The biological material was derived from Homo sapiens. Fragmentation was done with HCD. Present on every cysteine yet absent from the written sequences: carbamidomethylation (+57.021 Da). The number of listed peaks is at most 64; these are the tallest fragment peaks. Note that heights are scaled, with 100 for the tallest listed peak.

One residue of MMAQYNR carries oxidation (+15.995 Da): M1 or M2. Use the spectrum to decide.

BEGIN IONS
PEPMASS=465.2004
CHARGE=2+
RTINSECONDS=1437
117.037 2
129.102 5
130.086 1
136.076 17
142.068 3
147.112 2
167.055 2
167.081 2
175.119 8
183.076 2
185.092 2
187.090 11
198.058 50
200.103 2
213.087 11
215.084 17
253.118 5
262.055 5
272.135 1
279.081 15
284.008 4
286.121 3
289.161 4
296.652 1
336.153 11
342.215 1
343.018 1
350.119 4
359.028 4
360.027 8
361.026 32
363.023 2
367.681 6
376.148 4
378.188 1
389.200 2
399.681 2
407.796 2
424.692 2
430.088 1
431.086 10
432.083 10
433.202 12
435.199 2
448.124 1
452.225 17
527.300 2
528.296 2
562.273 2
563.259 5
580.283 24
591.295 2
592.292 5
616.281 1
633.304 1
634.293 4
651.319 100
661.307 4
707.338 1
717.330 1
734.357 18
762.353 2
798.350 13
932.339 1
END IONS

ion(s): y(6)^2+ at 399.681 and y(6) at 798.350 | fits: M2 | does not fit: M1. MM(ox)AQYNR, with M2 as the site.

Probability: 0.99
Peak labels:
- immonium Y, 136.076
- y(1), 175.119
- int(AQ), 200.103
- b(2)-CH4SO, 215.084
- y(2)-NH3, 272.135
- b(2), 279.081
- b(3)-CH4SO, 286.121
- y(2), 289.161
- b(3), 350.119
- y(6)-CH4SO^2+, 367.681
- y(6)^2+, 399.681
- prec-CH4SO^2+, 433.202
- y(3)-NH3, 435.199
- y(3), 452.225
- y(4)-H2O, 562.273
- y(4)-NH3, 563.259
- y(4), 580.283
- y(5)-NH3, 634.293
- y(5), 651.319
- y(6)-CH4SO, 734.357
- y(6), 798.350